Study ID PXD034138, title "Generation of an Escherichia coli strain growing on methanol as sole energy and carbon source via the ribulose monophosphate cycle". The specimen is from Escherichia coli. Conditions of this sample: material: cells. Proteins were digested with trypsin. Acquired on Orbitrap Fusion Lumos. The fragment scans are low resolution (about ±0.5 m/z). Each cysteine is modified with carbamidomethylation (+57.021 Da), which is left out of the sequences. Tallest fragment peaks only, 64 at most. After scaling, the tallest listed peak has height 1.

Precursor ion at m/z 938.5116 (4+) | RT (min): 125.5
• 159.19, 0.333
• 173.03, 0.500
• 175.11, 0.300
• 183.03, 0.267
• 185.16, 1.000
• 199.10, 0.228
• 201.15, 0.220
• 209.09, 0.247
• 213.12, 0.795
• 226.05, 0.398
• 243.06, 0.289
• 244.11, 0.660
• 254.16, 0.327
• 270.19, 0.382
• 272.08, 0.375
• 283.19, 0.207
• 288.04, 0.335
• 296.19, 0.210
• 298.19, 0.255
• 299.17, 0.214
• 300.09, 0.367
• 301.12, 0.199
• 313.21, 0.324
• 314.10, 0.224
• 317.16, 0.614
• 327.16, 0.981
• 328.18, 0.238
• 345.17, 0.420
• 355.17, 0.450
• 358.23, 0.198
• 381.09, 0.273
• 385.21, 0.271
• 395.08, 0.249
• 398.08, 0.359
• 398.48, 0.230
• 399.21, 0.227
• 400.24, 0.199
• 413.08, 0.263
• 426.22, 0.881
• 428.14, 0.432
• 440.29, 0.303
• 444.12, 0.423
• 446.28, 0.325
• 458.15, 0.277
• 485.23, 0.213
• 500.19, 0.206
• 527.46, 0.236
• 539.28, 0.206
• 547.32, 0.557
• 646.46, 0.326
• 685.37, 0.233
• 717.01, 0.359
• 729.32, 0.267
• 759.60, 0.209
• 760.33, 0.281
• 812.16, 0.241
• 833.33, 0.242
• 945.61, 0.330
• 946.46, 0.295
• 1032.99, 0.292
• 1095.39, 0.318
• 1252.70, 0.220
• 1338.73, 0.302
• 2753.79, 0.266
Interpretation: GDATVLVVGADDKVETRPIVASQAIGDKWLVTEGLK (prob. 90%)
Formula: C166H276N44O54 | Precursor error: -0.8 ppm | Intensity explained: 34% | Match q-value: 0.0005 | Source protein: Multidrug efflux pump subunit AcrA (acrA, P0AE07) | Species: Escherichia coli | Precursor neutral mass: 3750.017 Da | Order not fixed by the main ion series: G1-D2, L6-V7, V8-K28, G34-K36
Assigned peaks:
• 159.19, 0.333 <W immonium>
• 173.03, 0.500 <b2>
• 175.11, 0.300 <?>
• 183.03, 0.267 <?>
• 185.16, 1.000 <?>
• 199.10, 0.228 <?>
• 201.15, 0.220 <?>
• 209.09, 0.247 <?>
• 213.12, 0.795 <?>
• 226.05, 0.398 <b3-H2O>
• 243.06, 0.289 <?>
• 244.11, 0.660 <b3>
• 254.16, 0.327 <?>
• 270.19, 0.382 <?>
• 272.08, 0.375 <?>
• 283.19, 0.207 <?>
• 288.04, 0.335 <?>
• 296.19, 0.210 <?>
• 298.19, 0.255 <?>
• 299.17, 0.214 <?>
• 300.09, 0.367 <?>
• 301.12, 0.199 <?>
• 313.21, 0.324 <?>
• 314.10, 0.224 <?>
• 317.16, 0.614 <y3>
• 327.16, 0.981 <b4-H2O>
• 328.18, 0.238 <?>
• 345.17, 0.420 <b4>
• 355.17, 0.450 <?>
• 358.23, 0.198 <?>
• 381.09, 0.273 <?>
• 385.21, 0.271 <?>
• 395.08, 0.249 <?>
• 398.08, 0.359 <?>
• 398.48, 0.230 <?>
• 399.21, 0.227 <?>
• 400.24, 0.199 <?>
• 413.08, 0.263 <?>
• 426.22, 0.881 <b5-H2O>
• 428.14, 0.432 <?>
• 440.29, 0.303 <?>
• 444.12, 0.423 <b5>
• 446.28, 0.325 <y4>
• 458.15, 0.277 <?>
• 485.23, 0.213 <?>
• 500.19, 0.206 <?>
• 527.46, 0.236 <?>
• 539.28, 0.206 <b6-H2O>
• 547.32, 0.557 <y5>
• 646.46, 0.326 <y6>
• 685.37, 0.233 <?>
• 717.01, 0.359 <?>
• 729.32, 0.267 <?>
• 759.60, 0.209 <y7>
• 760.33, 0.281 <?>
• 812.16, 0.241 <?>
• 833.33, 0.242 <?>
• 945.61, 0.330 <y8>
• 946.46, 0.295 <?>
• 1032.99, 0.292 <y29 3+>
• 1095.39, 0.318 <?>
• 1252.70, 0.220 <?>
• 1338.73, 0.302 <?>
• 2753.79, 0.266 <?>